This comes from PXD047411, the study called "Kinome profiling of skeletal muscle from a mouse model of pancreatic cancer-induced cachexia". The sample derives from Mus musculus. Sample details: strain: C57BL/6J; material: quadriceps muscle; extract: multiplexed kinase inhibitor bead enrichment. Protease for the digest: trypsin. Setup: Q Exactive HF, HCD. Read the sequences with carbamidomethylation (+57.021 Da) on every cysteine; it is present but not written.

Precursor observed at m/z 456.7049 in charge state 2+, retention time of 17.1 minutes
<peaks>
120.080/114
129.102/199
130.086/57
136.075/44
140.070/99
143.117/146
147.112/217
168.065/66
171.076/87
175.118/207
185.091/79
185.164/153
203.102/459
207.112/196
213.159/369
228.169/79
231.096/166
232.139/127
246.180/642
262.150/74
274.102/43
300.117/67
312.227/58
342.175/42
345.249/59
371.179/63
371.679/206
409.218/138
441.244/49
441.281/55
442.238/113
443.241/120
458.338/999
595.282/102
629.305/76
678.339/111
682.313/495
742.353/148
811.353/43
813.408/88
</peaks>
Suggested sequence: TESGEFSR
P(correct): 99%
Modified residues: none | Chemical formula: C37H57N11O16 | Monoisotopic mass: 911.3985 Da | Explained intensity: 29% | Peptide ends: one end was not made by the enzyme | Order taken from the database: G4-E5
Peak annotations: F immonium 120.080; y1 175.118; a2 203.102; b2 231.096; y2 262.150; int ESG 274.102; b3-H2O 300.117; y3 409.218; y5 595.282; y6 682.313; y7 811.353